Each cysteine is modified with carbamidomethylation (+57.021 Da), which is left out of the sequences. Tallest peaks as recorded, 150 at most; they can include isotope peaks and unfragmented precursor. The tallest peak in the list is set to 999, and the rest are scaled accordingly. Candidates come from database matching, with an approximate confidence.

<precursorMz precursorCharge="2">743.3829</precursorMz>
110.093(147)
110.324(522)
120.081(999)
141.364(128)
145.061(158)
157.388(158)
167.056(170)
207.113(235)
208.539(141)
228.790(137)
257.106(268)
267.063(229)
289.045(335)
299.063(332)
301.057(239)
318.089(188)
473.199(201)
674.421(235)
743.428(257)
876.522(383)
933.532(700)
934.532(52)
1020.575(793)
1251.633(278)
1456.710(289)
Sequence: FSGSSSGTTATLTIR, probability 90%
PTMs: none
Calculated mass: 1484.7471 Da
Error: +2.8 ppm
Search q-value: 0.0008
Stretches of unproven order: F1-S2, G3-S5, A10-R15
Annotation:
ion	m/z
Imm-F	120.08
internal-SG	145.06
a2	207.11
y6	674.42
y8	876.52
y9	933.53
y9 M+1	934.53
y10	1020.58
y13	1251.63

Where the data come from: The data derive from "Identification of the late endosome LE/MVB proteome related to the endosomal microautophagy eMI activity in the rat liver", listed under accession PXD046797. Sample source (organism): Rattus norvegicus. The sample: material: liver subcellular fraction; extract: co-immunoprecipitation. Peptides were generated by digestion with trypsin.